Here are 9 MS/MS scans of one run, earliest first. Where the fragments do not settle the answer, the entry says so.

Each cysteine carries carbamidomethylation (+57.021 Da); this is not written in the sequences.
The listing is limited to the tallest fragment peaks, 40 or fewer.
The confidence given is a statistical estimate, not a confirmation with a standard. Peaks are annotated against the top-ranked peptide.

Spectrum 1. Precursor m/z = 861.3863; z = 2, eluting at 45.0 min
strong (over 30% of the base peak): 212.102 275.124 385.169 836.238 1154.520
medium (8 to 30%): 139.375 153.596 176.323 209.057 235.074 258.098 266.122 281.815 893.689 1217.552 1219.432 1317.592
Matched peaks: 275.124 is b2, 1154.520 is y10, 385.169 is b3-H2O, 1317.592 is y11
Candidates, best first:
  HHQYPSYEGMPAFR selected as M+2 (tentative, 60%)
  anything else (tentative, 40%)

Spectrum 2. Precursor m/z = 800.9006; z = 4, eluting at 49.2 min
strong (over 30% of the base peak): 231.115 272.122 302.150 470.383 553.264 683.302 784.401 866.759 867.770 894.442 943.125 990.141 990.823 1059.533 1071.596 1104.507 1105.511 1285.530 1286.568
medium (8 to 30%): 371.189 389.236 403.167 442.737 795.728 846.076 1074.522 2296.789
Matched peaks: 231.115 is b2, 1104.507 is b24-NH3(2+), 1071.596 is y10, 272.122 is int. AAE, 990.141 is y31(3+), 302.150 is b3, 866.759 is y27(3+), 371.189 is int. AAEV, 389.236 is y3
Candidates, best first:
  VMAAEVGGTGGGRPEMAQAGGKDPSKLDAALEK selected as M+2 (tentative, 60%)
  anything else (tentative, 40%)

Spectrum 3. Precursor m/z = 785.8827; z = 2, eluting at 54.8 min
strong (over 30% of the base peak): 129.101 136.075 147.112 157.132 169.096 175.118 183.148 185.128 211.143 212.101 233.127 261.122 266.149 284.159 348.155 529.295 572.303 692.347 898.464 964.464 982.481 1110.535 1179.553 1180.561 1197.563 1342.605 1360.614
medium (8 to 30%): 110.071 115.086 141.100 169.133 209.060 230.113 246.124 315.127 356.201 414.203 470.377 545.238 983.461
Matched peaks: 136.075 is Y immonium, 211.143 is b2, 1197.563 is y10, 982.481 is y8, 183.148 is a2, 1360.614 is y11, 1342.605 is y11-H2O, 964.464 is y8-H2O, 1110.535 is y9, 175.118 is y1, 1180.561 is y10-NH3, 348.155 is int. PYS, 1179.553 is y10-H2O, 356.201 is b3-H2O
Candidates, best first:
  LPYSQSGQW[+15.9949]GYLR (speculative, 35%)
  anything else (fair, 65%)

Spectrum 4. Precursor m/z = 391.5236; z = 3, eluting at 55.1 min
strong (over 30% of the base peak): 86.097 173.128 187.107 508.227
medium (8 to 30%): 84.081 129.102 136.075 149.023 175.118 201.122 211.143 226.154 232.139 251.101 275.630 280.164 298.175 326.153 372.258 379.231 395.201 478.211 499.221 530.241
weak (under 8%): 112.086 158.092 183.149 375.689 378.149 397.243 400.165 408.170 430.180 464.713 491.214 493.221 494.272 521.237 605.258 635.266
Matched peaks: 86.097 is L/I immonium, 173.128 is a2, 395.201 is y3, 136.075 is Y immonium, 478.211 is y8-NH3(2+), 280.164 is int. SLP-H2O, 232.139 is y2, 175.118 is y1, 298.175 is int. SLP, 201.122 is b2, 211.143 is int. LP, 530.241 is y9(2+), 183.149 is int. LP-CO, 494.272 is y4, 521.237 is y9-H2O(2+), 430.180 is y7(2+), 158.092 is y1-NH3, 112.086 is R-NH3 immonium
Candidates, best first:
  LSLPETVYGR + a calcium ion in place of two protons (+37.947 Da) (site open) (good, 90%)

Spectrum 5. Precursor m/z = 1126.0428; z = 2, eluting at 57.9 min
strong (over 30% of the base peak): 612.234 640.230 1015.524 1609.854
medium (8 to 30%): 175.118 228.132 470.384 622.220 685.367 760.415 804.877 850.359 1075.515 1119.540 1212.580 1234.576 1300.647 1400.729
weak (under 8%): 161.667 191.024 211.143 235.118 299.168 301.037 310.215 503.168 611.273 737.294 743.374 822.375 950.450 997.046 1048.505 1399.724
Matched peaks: 1015.524 is y10, 640.230 is b7, 1609.854 is y16, 612.234 is a7, 175.118 is y1, 850.359 is b9, 1400.729 is y14 13C, 760.415 is y7, 1300.647 is y13, 1234.576 is b13, 622.220 is b7-H2O, 1119.540 is b12, 822.375 is a9, 1048.505 is b11, 1399.724 is y14, 737.294 is b8, 503.168 is b6, 235.118 is int. HP, 743.374 is y7-NH3, 211.143 is int. PI
Candidates, best first:
  DGGDTGHPIVVADPASPQAAAFR selected as M+2 (good, 90%)
Mods: none
Theoretical neutral mass: 2248.0873 Da

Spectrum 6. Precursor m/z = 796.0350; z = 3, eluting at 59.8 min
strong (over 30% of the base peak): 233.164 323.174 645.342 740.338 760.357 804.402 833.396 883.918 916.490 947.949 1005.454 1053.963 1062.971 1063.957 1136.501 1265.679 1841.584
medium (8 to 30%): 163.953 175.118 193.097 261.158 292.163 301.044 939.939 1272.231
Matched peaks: 233.164 is a2, 645.342 is y5, 947.949 is y17(2+), 1062.971 is y19(2+), 740.338 is y13(2+), 883.918 is y16(2+), 833.396 is y15(2+), 1136.501 is y20(2+), 760.357 is y6, 1053.963 is y19-H2O(2+), 323.174 is y5(2+), 1005.454 is y18(2+), 261.158 is b2, 175.118 is y1
Candidates, best first:
  IFDDQTSVATSFTPDDQGRER selected as M+1 (firm, 99%)
Mods: none
Theoretical neutral mass: 2384.0880 Da

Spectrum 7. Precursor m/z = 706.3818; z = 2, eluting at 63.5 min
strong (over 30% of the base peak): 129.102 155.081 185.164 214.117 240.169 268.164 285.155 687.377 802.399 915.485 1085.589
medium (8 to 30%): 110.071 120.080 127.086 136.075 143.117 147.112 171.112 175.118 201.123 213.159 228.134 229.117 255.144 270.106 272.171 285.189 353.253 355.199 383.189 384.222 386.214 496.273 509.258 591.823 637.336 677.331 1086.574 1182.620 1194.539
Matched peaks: 915.485 is y8, 802.399 is y7, 268.164 is int. PGI, 687.377 is y6, 1085.589 is y10, 270.106 is int. DPG, 175.118 is y1, 383.189 is b4, 591.823 is y11(2+), 496.273 is b5, 272.171 is y2, 255.144 is y2-NH3, 201.123 is a2, 355.199 is a4, 386.214 is y3, 229.117 is b2
Candidates, best first:
  IDPGIIDSTINPR selected as M+1 (firm, 99%)
Mods: none
Theoretical neutral mass: 1409.7514 Da

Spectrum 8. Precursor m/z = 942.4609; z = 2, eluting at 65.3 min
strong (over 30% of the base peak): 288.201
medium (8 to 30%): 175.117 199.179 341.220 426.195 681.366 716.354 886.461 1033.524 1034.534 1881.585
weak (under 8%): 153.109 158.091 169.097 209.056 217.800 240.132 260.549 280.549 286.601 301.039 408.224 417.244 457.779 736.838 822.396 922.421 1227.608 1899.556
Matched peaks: 288.201 is y2, 886.461 is y8, 175.117 is y1, 1034.534 is y9 13C, 1033.524 is y9, 716.354 is y6, 199.179 is a2, 341.220 is b3, 158.091 is y1-NH3, 1227.608 is y11, 417.244 is y3
Candidates, best first:
  LINAEDGHFGISPDELR selected as M+1 (good, 90%)
  LIN[+0.9840]AEDGHFGISPDELR (speculative, 5%)
Mods: none
Theoretical neutral mass: 1881.9221 Da

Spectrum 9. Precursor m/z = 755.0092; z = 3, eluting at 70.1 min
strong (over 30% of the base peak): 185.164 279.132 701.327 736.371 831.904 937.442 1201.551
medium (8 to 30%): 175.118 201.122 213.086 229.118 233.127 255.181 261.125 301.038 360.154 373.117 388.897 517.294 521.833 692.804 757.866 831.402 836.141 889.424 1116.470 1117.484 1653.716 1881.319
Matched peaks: 701.327 is y12(2+), 831.904 is y14(2+) 13C, 937.442 is y16(2+), 175.118 is y1, 517.294 is y3, 831.402 is y14(2+), 201.122 is a2, 360.154 is int. PDF, 373.117 is int. DCP, 229.118 is b2, 757.866 is y13(2+)
Candidates, best first:
  LDCPDFIPGSEAEQADRWR selected as M+1 (good, 90%)
Mods: only the fixed ones
Theoretical neutral mass: 2261.0171 Da

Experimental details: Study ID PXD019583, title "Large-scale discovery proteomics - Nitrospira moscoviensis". The sample was taken from Nitrospira moscoviensis. enzyme=trypsin. Measurements were performed with Q Exactive as the instrument.